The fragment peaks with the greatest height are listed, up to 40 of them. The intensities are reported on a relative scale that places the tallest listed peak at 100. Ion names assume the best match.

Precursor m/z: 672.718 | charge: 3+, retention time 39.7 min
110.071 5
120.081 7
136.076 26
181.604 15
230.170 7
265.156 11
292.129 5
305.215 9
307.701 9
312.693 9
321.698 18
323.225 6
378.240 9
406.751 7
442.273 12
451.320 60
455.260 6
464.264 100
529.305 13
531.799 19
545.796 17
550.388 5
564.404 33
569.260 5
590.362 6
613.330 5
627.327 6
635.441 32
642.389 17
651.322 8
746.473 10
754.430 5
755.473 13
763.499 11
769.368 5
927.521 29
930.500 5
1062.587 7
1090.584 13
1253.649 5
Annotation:
mz,ion
451.320,y1
564.404,y2
635.441,y3
763.499,y4
442.273,b1
529.305,b2
265.156,b2²⁺
642.389,b3
321.698,b3²⁺
755.473,b4
378.240,b4²⁺
406.751,b5²⁺
927.521,b6
464.264,b6²⁺
1090.584,b7
545.796,b7²⁺
1253.649,b8
627.327,b8²⁺
746.473,y4-NH3
312.693,b3-H2O²⁺
455.260,b6-H2O²⁺
1062.587,a7
292.129,YQ internal
110.071,immonium H
136.076,immonium Y
305.215,tag ion
Top candidate: [+304.2071]-HSLLGDYYQAIK[+304.2071]
Assignment confidence: 99%
PTMs: a TMTpro tag on the N-terminus and a TMTpro tag on K12; Molecular formula: C81[13C]14H148N18[15N]4O25; Intensity explained: 82%; Cleavages seen: 11 of 11; Protein match: Eukaryotic translation initiation factor 3 subunit L (Eif3l, Q8QZY1); Protein's organism: Mus musculus; Precursor neutral mass: 2015.132 Da

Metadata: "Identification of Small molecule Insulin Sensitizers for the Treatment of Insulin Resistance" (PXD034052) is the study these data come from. The sample was taken from Mus musculus. The study develops a luminescence-based high-throughput assay for GLUT4 translocation and identifies a small-molecule insulin sensitizer that acts through Unc119 proteins, independently of PPAR. Proteomics samples were TMTpro 16-plex labelled, pooled and fractionated, so each run holds a mix of conditions. Recorded for this sample: multiplex: pooled TMTpro-16plex channels of mixed experimental conditions. Digestion was done with trypsin. Recorded with HCD fragmentation (instrument: Orbitrap Eclipse).